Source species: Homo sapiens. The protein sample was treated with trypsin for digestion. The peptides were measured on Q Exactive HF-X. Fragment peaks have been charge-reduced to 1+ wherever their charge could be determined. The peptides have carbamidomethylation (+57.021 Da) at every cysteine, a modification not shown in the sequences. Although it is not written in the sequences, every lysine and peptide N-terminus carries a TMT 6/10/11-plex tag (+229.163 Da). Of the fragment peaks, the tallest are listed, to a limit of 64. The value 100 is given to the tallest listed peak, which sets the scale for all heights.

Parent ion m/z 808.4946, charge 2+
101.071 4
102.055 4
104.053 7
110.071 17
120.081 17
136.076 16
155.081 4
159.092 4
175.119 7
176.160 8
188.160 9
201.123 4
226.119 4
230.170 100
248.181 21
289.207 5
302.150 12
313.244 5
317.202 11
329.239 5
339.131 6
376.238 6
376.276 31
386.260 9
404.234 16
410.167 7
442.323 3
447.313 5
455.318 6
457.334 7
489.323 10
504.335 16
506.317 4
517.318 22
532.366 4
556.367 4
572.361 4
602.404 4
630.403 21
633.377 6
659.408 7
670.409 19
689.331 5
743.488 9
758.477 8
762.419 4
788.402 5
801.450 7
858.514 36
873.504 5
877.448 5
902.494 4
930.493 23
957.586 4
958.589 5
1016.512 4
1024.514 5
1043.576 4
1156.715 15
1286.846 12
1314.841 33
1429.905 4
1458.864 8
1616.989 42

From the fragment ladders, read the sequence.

Converting the precursor at m/z 808.4946 (2+) to neutral mass gives 1614.975 Da.

From a start of water plus a proton (19.018), the y ions read from the C-terminal end:
y2 302.150: +283.132 = possibly P + W
y3 659.408: +357.258 = K(+229.16)
y4 758.477: +99.069 = V
y5 873.504: +115.027 = D
Difference between MH+ and the last y ion: 742.48 = an unassigned stretch

The b ions, taken from the N-terminus, build up from a proton (1.007):
b1 317.202: +316.195 = S with the terminal +229.16
b2 404.234: +87.032 = S
b3 517.318: +113.084 = L/I
b4 630.403: +113.085 = L/I
b5 743.488: +113.085 = L/I
b6 858.514: +115.026 = D
b7 957.586: +99.072 = V
b8 1314.841: +357.255 = K(+229.16)
MH+ - H2O - last b ion: 283.13 = possibly P + W

Sequence with mass gaps: SSLLLDVK{283.132}. Mass does not tell L from I, so L stands for either.

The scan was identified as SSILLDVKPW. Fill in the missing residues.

283.132: PW, 283.132 by calculation
Total: 1614.975 Da calculated, 1614.975 Da from the precursor.

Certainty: firm
Peak labels: 159.092 -> imm. W, 230.170 -> cleaved tag, 289.207 -> a1, 302.150 -> y2, 317.202 -> b1, 376.238 -> a2, 404.234 -> b2, 489.323 -> a3, 517.318 -> b3, 572.361 -> int(DVK), 602.404 -> a4, 630.403 -> b4, 659.408 -> y3, 743.488 -> b5, 758.477 -> y4, 858.514 -> b6, 873.504 -> y5, 957.586 -> b7, 1286.846 -> a8, 1314.841 -> b8